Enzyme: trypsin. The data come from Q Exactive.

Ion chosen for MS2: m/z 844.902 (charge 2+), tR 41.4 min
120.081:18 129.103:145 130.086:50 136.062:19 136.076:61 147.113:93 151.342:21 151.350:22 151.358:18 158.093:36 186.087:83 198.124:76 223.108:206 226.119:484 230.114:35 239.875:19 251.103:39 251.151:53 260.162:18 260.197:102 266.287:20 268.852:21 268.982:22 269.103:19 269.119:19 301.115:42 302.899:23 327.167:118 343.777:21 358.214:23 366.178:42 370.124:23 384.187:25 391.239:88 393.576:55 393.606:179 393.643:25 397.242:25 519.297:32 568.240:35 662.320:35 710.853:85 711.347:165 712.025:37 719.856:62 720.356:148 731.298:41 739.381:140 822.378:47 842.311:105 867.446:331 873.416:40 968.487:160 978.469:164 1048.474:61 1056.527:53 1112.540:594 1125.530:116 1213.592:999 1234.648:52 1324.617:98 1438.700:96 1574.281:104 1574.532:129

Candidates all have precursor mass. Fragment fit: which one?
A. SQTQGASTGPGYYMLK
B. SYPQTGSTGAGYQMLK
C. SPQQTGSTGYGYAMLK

B. Matches among the b and y ions: 3 for A, 12 for B and 3 for C.

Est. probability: 0.99
Fragment matches: 147.11 y1 | 260.20 y2 | 391.24 y3 | 519.30 y4 | 739.38 y6 | 867.45 y8 | 968.49 y9 | 1112.54 y11 | 1213.59 y12 | 1438.70 y14 | 719.86 y14++ | 251.10 b2 | 129.10 y1-H2O | 130.09 y1-NH3 | 1324.62 y13-NH3 | 662.32 y13-H2O++ | 710.85 y14-H2O++ | 711.35 y14-NH3++ | 223.11 a2 | 186.09 internal GAG | 198.12 internal PQ-CO | 226.12 internal PQ | 230.11 internal QT | 327.17 internal PQT | 384.19 internal PQTG | 136.08 imm(Y)